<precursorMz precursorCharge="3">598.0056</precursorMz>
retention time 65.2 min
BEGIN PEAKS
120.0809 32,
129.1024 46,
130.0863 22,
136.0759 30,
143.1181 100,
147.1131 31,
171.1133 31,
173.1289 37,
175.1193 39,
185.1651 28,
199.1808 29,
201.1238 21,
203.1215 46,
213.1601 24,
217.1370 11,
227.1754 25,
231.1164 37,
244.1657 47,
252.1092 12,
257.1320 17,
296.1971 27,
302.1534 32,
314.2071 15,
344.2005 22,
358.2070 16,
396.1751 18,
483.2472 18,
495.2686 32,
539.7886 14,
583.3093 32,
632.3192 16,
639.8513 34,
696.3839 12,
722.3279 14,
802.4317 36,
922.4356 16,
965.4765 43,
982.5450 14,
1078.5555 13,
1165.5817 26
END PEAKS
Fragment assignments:
143.12  a2
244.17  y2
129.10  y1-H2O
203.12  int MV-CO
173.13  int LS-CO
231.12  int MV
802.43  y7
639.85  y11(2+)
495.27  y4
583.31  y10(2+)
302.15  b3
171.11  b2
147.11  y1
136.08  imm. Y
199.18  int LL-CO
185.17  int VL-CO
296.20  int LLS-H2O
227.18  int LL
213.16  int VL
344.20  int IMV
130.09  y1-NH3
201.12  int LS
483.25  y8(2+)
358.21  y3
632.32  y5
314.21  int LLS
539.79  y9(2+)
696.38  y12(2+)
252.11  int HN
Leading candidate: GIMVLLSIYGLHHNPK
How sure: secure
Alternative assignments: none
Formula: C83H134N22O20S
Theoretical neutral mass: 1790.9865 Da
Mass error: +4.7 ppm
Share of listed intensity explained: 78%
Bonds covered: 13 of 15
Observed mass: 1790.995 Da
Order not shown by the fragments: G1-I2, G10-L11

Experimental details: Species: Homo sapiens. Experimental condition: clinical group: histologically normal; time: fetal; material: liver; extract: basic reversed-phase peptide fractionation; method: basic reversed-phase fractionation, LTQ Orbitrap Elite; fraction: 05. Proteins were subjected to digestion with trypsin. Tandem mass spectra were obtained by HCD.